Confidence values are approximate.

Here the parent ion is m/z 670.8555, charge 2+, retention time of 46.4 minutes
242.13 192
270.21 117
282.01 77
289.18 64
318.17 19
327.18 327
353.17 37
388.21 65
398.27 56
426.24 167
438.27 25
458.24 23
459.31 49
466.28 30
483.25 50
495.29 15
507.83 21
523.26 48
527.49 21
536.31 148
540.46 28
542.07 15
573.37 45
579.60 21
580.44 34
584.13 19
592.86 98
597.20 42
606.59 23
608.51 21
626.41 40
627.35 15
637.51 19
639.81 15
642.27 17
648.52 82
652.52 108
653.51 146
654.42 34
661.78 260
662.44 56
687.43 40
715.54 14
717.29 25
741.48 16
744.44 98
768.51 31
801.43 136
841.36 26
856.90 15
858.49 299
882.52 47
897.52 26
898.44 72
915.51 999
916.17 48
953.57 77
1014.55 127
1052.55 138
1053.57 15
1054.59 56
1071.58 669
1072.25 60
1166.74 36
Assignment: KGGPFIDSLNHR
Estimated probability: 0.70
What each peak is: 426.24 [y(3)], 459.31 [a(5)], 626.41 [y(5)], 627.35 [y(5) iso1], 661.78 [prec-H2O 2+], 687.43 [a(7)], 897.52 [b(9)-H2O], 898.44 [b(9)-NH3], 915.51 [b(9)], 1166.74 [b(11)]

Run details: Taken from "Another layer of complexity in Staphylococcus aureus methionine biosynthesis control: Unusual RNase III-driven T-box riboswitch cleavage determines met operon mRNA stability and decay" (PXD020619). Biological source: Staphylococcus aureus subsp. aureus str. Newman. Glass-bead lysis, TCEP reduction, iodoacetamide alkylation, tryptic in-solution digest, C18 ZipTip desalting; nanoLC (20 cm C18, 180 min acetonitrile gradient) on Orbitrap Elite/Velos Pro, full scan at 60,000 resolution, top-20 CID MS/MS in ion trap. Digestion was done with trypsin. Tandem mass spectra were obtained by CID. Fragments were measured at unit resolution, so match them within 0.5 m/z.